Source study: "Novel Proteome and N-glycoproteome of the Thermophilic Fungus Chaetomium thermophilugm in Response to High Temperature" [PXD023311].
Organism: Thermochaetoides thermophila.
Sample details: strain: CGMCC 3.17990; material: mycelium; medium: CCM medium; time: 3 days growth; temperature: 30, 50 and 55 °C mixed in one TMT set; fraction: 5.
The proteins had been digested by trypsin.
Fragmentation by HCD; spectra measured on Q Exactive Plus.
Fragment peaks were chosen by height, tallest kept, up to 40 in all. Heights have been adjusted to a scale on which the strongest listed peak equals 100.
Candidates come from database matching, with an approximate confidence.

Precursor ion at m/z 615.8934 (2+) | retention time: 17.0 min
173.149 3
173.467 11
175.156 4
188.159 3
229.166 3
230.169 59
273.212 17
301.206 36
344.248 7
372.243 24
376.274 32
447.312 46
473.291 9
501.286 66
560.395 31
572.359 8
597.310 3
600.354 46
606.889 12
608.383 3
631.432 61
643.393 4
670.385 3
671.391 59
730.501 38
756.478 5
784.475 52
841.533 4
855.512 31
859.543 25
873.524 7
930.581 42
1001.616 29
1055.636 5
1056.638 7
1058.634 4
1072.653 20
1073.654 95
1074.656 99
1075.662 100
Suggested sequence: [TMT6plex]-AAEVALAK[TMT6plex]
Confidence: 99%
Mods: a TMT 6/10/11-plex tag on the N-terminus and a TMT 6/10/11-plex tag on K8; Chemical formula: C50[13C]8H101N11[15N]2O15; Mass error: -2.2 ppm; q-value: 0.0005; Species: Chaetomium thermophilum
Labelled peaks:
whole tag: 230.17
a(1): 273.21
b(1): 301.21
a(2): 344.25
b(2): 372.24
y(1): 376.27
y(2): 447.31
a(3): 473.29
b(3): 501.29
y(3): 560.40
a(4): 572.36
b(4): 600.35
p-H2O^2: 606.89
y(4): 631.43
a(5): 643.39
b(5): 671.39
y(5): 730.50
a(6): 756.48
b(6): 784.48
y(6)-H2O: 841.53
b(7): 855.51
y(6): 859.54
y(7): 930.58